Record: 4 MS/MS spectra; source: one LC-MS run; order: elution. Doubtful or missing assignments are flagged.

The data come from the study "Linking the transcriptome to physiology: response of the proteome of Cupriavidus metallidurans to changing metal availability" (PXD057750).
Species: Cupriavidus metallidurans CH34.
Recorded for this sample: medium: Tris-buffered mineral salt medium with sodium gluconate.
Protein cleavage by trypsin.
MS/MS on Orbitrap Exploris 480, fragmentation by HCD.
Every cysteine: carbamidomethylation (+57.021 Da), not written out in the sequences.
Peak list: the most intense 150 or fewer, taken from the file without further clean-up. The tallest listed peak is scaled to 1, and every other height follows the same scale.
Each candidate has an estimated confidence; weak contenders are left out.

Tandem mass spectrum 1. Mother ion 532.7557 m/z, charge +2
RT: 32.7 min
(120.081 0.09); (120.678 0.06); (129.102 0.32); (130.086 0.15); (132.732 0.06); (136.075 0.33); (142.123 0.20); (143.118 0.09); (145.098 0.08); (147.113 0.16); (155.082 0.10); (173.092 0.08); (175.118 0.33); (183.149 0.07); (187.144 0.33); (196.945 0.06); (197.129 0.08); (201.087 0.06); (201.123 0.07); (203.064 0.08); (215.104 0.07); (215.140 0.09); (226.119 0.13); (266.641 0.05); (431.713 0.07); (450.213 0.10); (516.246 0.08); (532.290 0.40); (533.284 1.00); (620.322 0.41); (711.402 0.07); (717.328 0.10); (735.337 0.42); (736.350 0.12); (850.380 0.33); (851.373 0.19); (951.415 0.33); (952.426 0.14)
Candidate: ITDN[Deamidated]GIGMSR
Conf.: secure, 99%
Runners-up: nothing close
Theoretical neutral mass: 1063.4968 Da; Precursor error: +0.0 ppm; Neutral mass: 1063.497 Da
Peak annotations:
* 175.118 = y1 +R
* 450.213 = y4 +GMS
* 620.322 = y6 +GI
* 735.337 = y7 +N[Deamidated]
* 850.380 = y8 +D
* 951.415 = y9 +T
* 215.140 = b2 +IT
* 717.328 = y7-H2O
* 197.129 = b2-H2O
* 187.144 = a2
* 952.426 = y9 isotope

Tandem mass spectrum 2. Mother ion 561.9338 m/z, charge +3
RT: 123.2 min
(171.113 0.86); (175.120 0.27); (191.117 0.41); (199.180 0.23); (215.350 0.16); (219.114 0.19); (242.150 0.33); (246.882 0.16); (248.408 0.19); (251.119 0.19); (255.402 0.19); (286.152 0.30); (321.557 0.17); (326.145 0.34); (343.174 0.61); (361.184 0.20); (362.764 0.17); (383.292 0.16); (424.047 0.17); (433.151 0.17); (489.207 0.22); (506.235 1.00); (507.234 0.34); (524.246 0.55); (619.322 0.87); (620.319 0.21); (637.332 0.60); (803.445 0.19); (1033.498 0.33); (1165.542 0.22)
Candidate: no peptide assigned
Neutral mass: 1682.780 Da

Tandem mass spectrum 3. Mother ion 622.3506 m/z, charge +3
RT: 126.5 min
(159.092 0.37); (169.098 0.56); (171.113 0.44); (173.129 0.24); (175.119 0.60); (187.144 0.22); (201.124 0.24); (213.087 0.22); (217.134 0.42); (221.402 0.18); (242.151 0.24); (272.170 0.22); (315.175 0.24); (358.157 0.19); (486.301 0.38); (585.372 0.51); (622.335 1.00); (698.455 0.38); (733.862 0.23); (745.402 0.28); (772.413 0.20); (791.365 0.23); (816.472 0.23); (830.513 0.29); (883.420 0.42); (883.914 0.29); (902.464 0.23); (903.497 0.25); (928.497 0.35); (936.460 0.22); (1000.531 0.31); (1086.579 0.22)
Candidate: AVAAQPSPDVVMLVTLPR with an M+1 precursor
Conf.: probable, 90%
Runners-up: nothing close
Theoretical neutral mass: 1863.0288 Da; Neutral mass: 1864.030 Da (M+1 peak)
Peak annotations:
* 175.119 = y1 +R
* 272.170 = y2 +P
* 486.301 = y4 +TL
* 585.372 = y5 +V
* 698.455 = y6 +L
* 171.113 = b2 +AV
* 242.151 = b3 +A

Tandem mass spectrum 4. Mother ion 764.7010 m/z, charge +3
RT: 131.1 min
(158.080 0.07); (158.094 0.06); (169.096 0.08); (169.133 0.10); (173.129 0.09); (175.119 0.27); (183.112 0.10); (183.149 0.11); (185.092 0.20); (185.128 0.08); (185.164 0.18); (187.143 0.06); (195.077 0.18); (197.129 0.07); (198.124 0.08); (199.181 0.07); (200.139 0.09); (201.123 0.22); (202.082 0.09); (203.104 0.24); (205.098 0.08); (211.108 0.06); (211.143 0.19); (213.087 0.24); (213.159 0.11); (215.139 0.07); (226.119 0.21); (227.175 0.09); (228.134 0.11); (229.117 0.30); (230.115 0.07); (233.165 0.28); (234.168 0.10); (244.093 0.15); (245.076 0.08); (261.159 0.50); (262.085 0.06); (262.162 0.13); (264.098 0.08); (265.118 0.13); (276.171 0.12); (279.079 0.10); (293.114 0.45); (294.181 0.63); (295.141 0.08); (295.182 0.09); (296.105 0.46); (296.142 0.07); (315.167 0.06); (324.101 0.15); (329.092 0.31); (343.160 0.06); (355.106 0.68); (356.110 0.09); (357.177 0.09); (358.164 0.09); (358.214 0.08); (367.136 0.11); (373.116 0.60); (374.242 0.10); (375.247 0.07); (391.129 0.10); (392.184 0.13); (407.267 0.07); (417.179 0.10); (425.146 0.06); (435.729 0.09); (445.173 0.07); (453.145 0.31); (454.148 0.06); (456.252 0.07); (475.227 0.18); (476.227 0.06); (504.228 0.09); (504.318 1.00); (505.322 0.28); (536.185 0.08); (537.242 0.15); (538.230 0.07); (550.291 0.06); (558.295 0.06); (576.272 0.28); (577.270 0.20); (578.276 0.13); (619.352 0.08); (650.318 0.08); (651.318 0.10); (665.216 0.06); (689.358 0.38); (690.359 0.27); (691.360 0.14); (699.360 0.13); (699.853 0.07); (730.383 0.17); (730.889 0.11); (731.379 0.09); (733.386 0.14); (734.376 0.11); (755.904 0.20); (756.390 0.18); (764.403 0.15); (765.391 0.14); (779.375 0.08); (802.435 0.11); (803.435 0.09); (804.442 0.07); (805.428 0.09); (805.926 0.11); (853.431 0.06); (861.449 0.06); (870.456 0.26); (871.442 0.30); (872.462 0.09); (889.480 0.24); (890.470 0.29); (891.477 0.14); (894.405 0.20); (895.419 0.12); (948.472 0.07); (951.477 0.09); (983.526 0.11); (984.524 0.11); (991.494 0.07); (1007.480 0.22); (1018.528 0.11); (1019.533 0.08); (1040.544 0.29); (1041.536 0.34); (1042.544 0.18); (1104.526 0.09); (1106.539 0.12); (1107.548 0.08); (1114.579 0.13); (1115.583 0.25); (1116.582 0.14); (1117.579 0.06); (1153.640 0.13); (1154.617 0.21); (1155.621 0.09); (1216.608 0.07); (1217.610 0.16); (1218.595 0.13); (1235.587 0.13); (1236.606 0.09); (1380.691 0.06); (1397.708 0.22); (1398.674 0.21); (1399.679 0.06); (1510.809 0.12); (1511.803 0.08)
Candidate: ETCYEVLN[Deamidated]ELGLHNDPLFK
Conf.: probable, 85%
Runners-up: ETCYEVLNELGLHN[Deamidated]DPLFK [outside chance, 5%]
Theoretical neutral mass: 2291.0780 Da; Precursor error: +1.4 ppm; Neutral mass: 2291.081 Da
Peak annotations (first sequence):
* 294.181 = y2 +FK
* 407.267 = y3 +L
* 504.318 = y4 +P
* 619.352 = y5 +D
* 733.386 = y6 +N
* 870.456 = y7 +H
* 435.729 = y7 2+
* 983.526 = y8 +L
* 1040.544 = y9 +G
* 1153.640 = y10 +L
* 1397.708 = y12 +N[Deamidated]E
* 699.360 = y12 2+
* 1510.809 = y13 +L
* 755.904 = y13 2+
* 805.428 = y14 2+ +V
* 951.477 = y16 2+ +YE
* 391.129 = b3 +ETC
* 276.171 = y2-H2O
* 853.431 = y7-NH3
* 1380.691 = y12-NH3
* 861.449 = y15-NH3 2+
* 213.087 = b2-H2O
* 373.116 = b3-H2O
* 536.185 = b4-H2O
* 665.216 = b5-H2O
* 203.104 = a2
* 358.164 = internal LN[Deamidated]E
* 358.214 = internal PLF
* 367.136 = internal HND
* 392.184 = internal YEV
* 453.145 = internal CYE
* 295.182 = y2 isotope
* 454.148 = internal CYE isotope
* 505.322 = y4 isotope
* 805.926 = y14 2+ isotope
* 984.524 = y8 isotope
* 1511.803 = y13 isotope